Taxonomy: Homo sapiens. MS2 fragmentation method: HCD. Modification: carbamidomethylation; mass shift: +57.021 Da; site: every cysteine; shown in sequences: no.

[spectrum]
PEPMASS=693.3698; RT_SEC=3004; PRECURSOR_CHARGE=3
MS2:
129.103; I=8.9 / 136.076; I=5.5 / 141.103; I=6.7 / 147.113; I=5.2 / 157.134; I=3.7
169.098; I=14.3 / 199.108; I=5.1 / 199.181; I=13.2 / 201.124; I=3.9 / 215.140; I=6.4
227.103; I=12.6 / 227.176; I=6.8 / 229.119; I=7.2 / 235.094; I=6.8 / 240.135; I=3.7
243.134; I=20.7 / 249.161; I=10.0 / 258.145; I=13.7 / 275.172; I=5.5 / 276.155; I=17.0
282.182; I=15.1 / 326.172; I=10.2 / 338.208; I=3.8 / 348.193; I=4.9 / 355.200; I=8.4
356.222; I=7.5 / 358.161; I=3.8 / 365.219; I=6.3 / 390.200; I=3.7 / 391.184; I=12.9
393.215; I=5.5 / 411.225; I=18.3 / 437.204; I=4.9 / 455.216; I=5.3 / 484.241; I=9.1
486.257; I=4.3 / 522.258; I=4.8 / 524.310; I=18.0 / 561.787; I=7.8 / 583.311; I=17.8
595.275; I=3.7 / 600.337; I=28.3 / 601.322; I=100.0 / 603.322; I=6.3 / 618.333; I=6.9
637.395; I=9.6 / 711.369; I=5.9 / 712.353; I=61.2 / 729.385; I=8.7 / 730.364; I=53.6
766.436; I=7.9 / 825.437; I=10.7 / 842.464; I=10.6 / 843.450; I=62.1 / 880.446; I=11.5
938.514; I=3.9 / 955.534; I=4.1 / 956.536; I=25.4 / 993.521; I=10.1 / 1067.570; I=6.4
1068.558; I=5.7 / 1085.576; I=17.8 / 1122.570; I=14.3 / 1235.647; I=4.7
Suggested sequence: PEKEVEPALELLEPIDQ(deam)K (prob. 99%)
Modifications: deamidation on Q17
Chemical formula: C93H152N20O33
Monoisotopic mass: 2077.0831 Da
Mass error: +2.2 ppm
Explained intensity: 82%
Backbone bonds with an ion: 14 of 17
Protein match: Rab GDP dissociation inhibitor alpha (GDI1, P31150)
Taxon: Homo sapiens
Measured neutral mass: 2077.088 Da
Stretches of unproven order: P1-E2, P7-A8, P14-I15
Peak labels: y1 at 147.11; y2 at 276.16; y3 at 391.18; y5 at 601.32; y6 at 730.36; y7 at 843.45; y8 at 956.54; y9 at 1085.58; b2 at 227.10; b3 at 355.20; b4 at 484.24; b5 at 583.31; b6 at 712.35; b8 at 880.45; b9 at 993.52; b10 at 1122.57; b10++ at 561.79; b11 at 1235.65; b11++ at 618.33; y1-H2O at 129.10; y2-H2O at 258.15; y4-H2O at 486.26; y7-H2O at 825.44; y8-H2O at 938.51; y9-H2O at 1067.57; y9-NH3 at 1068.56; b3-H2O++ at 169.10; a2 at 199.11; internal LL-CO at 199.18; internal EV-CO at 201.12; internal LE-CO at 215.14; internal LL at 227.18; internal EV at 229.12; internal LE at 243.13; internal PAL at 282.18; internal VEP at 326.17; internal LEL-H2O at 338.21; internal LEL at 356.22; internal EVE at 358.16; internal EPAL at 411.23; internal EVEP at 455.22; internal PALEL at 524.31; internal PALELL at 637.40